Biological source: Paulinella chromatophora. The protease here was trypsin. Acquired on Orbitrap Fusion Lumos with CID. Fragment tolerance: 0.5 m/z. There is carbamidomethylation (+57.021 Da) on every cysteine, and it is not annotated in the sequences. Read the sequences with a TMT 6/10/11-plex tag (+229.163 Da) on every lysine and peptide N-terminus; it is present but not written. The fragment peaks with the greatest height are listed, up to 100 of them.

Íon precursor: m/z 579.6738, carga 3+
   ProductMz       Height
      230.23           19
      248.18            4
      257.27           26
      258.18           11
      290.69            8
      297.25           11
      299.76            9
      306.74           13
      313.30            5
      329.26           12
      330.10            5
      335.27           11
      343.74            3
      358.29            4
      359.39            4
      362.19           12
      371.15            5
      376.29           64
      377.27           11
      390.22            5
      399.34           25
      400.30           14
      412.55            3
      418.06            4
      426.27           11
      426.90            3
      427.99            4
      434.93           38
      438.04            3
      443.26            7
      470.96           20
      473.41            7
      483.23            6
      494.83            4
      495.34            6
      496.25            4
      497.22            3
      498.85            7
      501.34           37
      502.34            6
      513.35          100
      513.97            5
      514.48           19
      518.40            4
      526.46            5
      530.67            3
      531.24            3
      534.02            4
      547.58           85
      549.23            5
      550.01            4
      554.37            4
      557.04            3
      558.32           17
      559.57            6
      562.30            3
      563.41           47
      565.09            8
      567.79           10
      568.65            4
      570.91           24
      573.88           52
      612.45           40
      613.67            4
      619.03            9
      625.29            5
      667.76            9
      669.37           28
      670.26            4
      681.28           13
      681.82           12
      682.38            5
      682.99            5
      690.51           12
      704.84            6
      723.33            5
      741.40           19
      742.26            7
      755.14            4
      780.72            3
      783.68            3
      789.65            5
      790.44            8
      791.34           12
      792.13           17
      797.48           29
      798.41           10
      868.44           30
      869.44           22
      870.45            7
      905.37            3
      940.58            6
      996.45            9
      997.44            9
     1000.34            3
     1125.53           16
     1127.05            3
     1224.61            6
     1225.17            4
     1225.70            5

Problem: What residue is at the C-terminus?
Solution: Lysine (K).

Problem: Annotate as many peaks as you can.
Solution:
- 376.29: y1 +K
- 513.35: y2 +H
- 257.27: y2 2+
- 612.45: y3 +V
- 306.74: y3 2+
- 741.40: y4 +E
- 940.58: y6 +AQ
- 470.96: y6 2+
- 619.03: y9 2+ +PAQ
- 329.26: b1 +V
- 501.34: b3 +AT
- 797.48: b6 +PAQ
- 399.34: b6 2+
- 868.44: b7 +A
- 434.93: b7 2+
- 996.45: b8 +Q
- 498.85: b8 2+
- 1125.53: b9 +E
- 563.41: b9 2+
- 1224.61: b10 +V
- 681.28: b11 2+ +H
- 358.29: y1-H2O
- 495.34: y2-H2O
- 473.41: a3
- 669.37: b5 or y10 2+
- 573.88: parent-H2O 3+
- 377.27: y1 iso1
- 502.34: b3 iso1
- 742.26: y4 iso1
- 798.41: b6 iso1

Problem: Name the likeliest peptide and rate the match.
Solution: VATPAQAQEVHK
Conf.: 0.99
Alternatives: n/a

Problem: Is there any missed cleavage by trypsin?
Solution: No missed sites.

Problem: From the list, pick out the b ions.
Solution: b1, b3, b6, b7, b8, b9, b10 and b11.

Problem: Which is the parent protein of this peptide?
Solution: Triosephosphate isomerase (L7QHE0), residues 204 to 215.

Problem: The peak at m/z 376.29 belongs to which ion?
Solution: m/z 376.29 represents y1, namely the last residue (K), charge 1+.